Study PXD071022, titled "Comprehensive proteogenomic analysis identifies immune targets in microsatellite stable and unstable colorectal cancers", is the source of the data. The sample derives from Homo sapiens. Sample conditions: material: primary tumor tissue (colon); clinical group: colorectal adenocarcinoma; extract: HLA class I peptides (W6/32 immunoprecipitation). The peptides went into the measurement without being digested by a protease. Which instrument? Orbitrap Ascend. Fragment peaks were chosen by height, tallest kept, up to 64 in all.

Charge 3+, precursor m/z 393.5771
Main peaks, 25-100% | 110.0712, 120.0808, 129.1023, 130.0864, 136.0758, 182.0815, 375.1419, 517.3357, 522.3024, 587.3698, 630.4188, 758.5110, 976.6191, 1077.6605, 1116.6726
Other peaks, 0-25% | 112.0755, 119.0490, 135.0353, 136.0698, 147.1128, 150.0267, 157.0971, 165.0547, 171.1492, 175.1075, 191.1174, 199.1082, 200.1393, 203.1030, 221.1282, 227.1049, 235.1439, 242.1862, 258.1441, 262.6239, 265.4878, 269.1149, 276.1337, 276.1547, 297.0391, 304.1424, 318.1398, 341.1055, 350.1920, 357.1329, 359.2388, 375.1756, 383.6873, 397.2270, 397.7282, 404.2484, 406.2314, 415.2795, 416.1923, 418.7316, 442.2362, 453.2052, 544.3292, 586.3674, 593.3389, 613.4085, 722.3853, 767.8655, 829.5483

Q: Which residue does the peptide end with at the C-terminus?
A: Lysine, written K.

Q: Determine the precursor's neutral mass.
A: 1177.709 Da; that is (m/z − 1.00728) times 3.

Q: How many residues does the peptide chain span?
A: 10 residues.

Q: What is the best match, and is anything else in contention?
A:
#1 TTFAKILKEK (very high, 99%)

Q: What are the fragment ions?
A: y1+ (147.1128) | y2+ (276.1547) | y3+ (404.2484) | y4+ (517.3357) | y5+ (630.4188) | y6+ (758.5110) | y7+ (829.5483) | y7++ (415.2795) | y8+ (976.6191) | y9+ (1077.6605) | b2+ (203.1030) | y1-H2O+ (129.1023) | y1-NH3+ (130.0864) | y2-H2O+ (258.1441) | a2+ (175.1075) | imm F (120.0808)

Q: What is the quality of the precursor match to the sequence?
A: Using the theoretical m/z of 393.5763, one obtains an error of +2.0 ppm.